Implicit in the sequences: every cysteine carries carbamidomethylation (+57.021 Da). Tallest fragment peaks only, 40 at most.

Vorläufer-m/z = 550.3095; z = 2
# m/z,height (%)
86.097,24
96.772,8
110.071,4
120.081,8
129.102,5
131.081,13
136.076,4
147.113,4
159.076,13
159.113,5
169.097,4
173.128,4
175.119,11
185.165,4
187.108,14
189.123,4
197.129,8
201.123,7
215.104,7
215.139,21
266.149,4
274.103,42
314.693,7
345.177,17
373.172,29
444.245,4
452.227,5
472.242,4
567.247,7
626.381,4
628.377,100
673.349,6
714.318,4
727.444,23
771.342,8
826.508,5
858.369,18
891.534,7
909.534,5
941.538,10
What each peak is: {"y1": 175.119, "y6": 628.377, "y6++": 314.693, "y7": 727.444, "y8": 826.508, "y9": 941.538, "b2": 159.076, "b3": 274.103, "b4": 373.172, "b5": 472.242, "a2": 131.081, "a4": 345.177, "a5": 444.245, "internal PA": 169.097, "internal DV-CO": 187.108, "internal VP": 197.129, "internal DV": 215.104, "internal LT": 215.139, "imm. L/I": 86.097}
Proposed sequence: SADVVPALTAR (confident)
Formula: C47H82N14O16; Bonds covered: 5 of 10; Peptide ends: one end was not made by the enzyme

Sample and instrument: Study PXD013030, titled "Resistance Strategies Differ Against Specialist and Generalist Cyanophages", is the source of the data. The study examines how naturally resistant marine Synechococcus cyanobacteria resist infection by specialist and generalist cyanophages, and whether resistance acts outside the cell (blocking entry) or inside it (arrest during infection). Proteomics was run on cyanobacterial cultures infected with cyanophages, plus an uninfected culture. Sample details: organism: Synechococcus; treatment: cyanophage infection. Enzymatic digestion was performed using trypsin. Fragment spectra were generated by HCD and measured on Q Exactive.